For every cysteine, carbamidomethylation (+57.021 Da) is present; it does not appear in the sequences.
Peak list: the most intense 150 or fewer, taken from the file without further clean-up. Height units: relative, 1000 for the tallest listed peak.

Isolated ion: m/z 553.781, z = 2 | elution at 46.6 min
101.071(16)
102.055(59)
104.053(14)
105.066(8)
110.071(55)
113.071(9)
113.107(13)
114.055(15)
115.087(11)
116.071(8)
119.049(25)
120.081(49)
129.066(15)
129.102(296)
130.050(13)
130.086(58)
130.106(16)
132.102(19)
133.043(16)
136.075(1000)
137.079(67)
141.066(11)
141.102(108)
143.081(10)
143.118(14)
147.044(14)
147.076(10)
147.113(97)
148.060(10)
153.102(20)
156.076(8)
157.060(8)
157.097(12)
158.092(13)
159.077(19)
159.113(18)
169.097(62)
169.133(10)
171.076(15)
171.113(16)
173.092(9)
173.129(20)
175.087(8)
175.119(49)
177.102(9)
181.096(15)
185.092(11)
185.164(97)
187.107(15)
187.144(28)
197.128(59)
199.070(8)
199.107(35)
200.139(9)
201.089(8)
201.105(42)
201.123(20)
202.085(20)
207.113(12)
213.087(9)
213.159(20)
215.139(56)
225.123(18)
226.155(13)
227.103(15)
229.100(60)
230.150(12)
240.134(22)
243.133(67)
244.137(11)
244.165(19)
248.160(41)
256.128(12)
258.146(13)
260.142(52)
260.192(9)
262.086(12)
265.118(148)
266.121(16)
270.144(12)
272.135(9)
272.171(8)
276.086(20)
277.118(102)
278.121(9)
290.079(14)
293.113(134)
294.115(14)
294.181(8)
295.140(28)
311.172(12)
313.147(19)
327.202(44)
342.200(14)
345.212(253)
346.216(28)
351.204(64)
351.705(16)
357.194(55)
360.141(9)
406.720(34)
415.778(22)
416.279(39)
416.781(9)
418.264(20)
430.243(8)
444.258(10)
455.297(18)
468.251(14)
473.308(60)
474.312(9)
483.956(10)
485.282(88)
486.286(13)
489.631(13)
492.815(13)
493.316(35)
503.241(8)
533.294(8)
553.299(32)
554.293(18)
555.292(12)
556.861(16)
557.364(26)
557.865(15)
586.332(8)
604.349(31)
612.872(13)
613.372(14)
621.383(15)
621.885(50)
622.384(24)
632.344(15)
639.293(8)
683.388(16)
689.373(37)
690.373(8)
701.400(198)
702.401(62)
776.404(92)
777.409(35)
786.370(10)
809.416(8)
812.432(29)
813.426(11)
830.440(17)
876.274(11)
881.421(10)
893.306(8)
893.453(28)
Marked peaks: y1+ 147.113 | y2+ 248.160 | y3+ 345.212 | y4+ 473.308 | y5+ 604.349 | y6+ 701.400 | y6++ 351.204 | y7+ 830.440 | b1+ 114.055 | b2+ 277.118 | y1-H2O+ 129.102 | y1-NH3+ 130.086 | y2-H2O+ 230.150 | y3-H2O+ 327.202 | y4-H2O+ 455.297 | y5-H2O+ 586.332 | y6-H2O+ 683.388 | y6-H2O++ 342.200 | y7-H2O+ 812.432 | y7-H2O++ 406.720 | internal PT-CO 171.113 | internal PT-H2O 181.096 | internal PT 199.107 | internal PM-CO 201.105 | internal KP 226.155 | internal EP 227.103 | internal PM 229.100 | internal MK 260.142 | internal YE-CO 265.118 | internal YE 293.113 | internal PMK 357.194 | internal PMKPT 555.292 | E immonium 102.055 | M immonium 104.053 | Y immonium 136.075 | y1-H2O+ M+1 130.106 | Y immonium M+1 137.079 | internal YE-CO M+1 266.121 | b2+ M+1 278.121 | internal YE M+1 294.115 | y3+ M+1 346.216 | y6++ M+1 351.705 | y4+ M+1 474.312 | y6+ M+1 702.401
Candidate: [Acetyl]-AYEPMKPTK, firm
Modified residues: acetylation on the N-terminus
Molecular formula: C50H79N11O15S
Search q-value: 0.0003
Protein: Small ribosomal subunit protein uS10y (RPS20B, Q9STY6)
Residues: 2-10
Residues the ladder does not order: none

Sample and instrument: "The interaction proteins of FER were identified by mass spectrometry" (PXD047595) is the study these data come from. Species of origin: Arabidopsis thaliana. Sample conditions: genotype: FER-GFP transgenic; treatment: FER-GFP pull-down. Enzymatic digestion was performed using trypsin. The fragmentation method was HCD, and the measurements were made on Q Exactive Plus.